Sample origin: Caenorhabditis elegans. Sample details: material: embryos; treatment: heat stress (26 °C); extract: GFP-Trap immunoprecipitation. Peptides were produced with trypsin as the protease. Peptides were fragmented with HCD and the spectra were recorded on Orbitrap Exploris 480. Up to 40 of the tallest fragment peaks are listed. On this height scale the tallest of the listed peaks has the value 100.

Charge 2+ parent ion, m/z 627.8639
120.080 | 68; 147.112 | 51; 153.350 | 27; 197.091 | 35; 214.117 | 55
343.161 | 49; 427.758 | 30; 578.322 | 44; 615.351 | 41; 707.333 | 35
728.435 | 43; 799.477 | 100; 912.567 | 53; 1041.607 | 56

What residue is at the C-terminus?
Lysine, symbol K.

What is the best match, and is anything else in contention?
VNELALHFLAK
Confidence in the match: 0.99

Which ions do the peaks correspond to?
* 147.112 = y1
* 615.351 = y5
* 728.435 = y6
* 799.477 = y7
* 912.567 = y8
* 1041.607 = y9
* 578.322 = y10²⁺
* 214.117 = b2
* 343.161 = b3
* 197.091 = b2-NH3
* 120.080 = Imm-F

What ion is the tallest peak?
The ion at m/z 799.477 is y7, corresponding to the last 7 residues (ALHFLAK), charge 1+.

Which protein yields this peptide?
T-complex protein 1 subunit delta (cct-4, P47208), residues 309 to 319.

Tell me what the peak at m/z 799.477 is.
The peak at m/z 799.477 comes from y7, that is, the last 7 residues (ALHFLAK), charge 1+.

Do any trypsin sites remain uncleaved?
There are none.